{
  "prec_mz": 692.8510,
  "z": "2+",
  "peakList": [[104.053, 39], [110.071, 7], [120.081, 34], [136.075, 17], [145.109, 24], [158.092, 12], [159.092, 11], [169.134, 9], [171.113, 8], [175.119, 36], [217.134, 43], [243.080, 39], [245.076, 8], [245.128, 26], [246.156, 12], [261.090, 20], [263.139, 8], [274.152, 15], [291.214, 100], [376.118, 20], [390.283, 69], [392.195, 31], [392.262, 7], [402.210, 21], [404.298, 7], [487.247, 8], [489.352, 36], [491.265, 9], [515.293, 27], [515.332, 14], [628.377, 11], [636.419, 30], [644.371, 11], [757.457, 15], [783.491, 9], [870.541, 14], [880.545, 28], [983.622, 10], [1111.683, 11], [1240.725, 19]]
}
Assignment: [+42.0106]-SMEDPFFVVK[+144.1021], probability 0.99
Modifications: acetylation on the N-terminus and an iTRAQ 4-plex tag on K10
Monoisotopic mass: 1383.6866 Da
Precursor error: +0.6 ppm
Interpreted peaks:
ion	m/z
M immonium	104.053
F immonium	120.081
intact tag	145.109
PF-CO internal	217.134
b2-H2O	243.080
ED internal	245.076
PF internal	245.128
b2	261.090
y1	291.214
MED internal	376.118
y2	390.283
PFF internal	392.195
y3	489.352
PFFV internal	491.265
y4	636.419
y5	783.491
y6	880.545

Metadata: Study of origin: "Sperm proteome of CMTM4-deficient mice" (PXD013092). Organism(s): Mus musculus. Protease used: trypsin. Acquisition was done on Q Exactive.